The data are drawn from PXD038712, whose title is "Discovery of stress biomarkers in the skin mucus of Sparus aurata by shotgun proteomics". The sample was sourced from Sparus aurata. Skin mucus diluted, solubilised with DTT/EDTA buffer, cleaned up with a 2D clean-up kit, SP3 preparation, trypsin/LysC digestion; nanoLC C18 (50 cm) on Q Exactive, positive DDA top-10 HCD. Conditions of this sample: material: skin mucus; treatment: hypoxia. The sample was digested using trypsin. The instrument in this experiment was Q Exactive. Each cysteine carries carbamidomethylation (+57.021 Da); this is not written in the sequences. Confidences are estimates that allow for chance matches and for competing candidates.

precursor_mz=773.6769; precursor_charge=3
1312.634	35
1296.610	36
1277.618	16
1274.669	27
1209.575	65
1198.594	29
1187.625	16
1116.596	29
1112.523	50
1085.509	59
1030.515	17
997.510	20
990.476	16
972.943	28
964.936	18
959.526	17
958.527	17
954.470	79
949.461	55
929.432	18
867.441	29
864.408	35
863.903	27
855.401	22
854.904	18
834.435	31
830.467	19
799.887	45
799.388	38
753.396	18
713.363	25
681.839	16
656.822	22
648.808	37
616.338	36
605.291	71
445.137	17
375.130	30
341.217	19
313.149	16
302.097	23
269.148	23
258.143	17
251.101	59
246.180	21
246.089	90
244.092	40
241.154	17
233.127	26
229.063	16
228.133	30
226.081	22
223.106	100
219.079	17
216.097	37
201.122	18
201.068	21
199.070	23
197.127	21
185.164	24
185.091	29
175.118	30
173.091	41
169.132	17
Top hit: MNESMEGDINLMSNHGNQGLK, probability 0.99
Chemical formula: C92H151N29O35S3; Calculated mass: 2318.0090 Da; Precursor error: -0.0 ppm; Explained intensity: 38%; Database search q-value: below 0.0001; Protein match: Ras-related protein Rab-3 (rab3db, A0A671XYT2); Residues: 191-211; Organism: Sparus aurata; Observed mass: 2318.009 Da
Interpreted peaks: 616.338 y6, 753.396 y7, 867.441 y8, 954.470 y9, 1085.509 y10, 1198.594 y11, 1312.634 y12, 656.822 y12(2+), 713.363 y13(2+), 799.388 y15(2+), 863.903 y16(2+), 929.432 y17(2+), 972.943 y18(2+), 246.089 b2, 375.130 b3, 854.904 y16-H2O(2+), 855.401 y16-NH3(2+), 229.063 b2-NH3, 445.137 b4-NH3, 302.097 int. EGD, 341.217 int. INL, 799.887 y15(2+) M+1, 864.408 y16(2+) M+1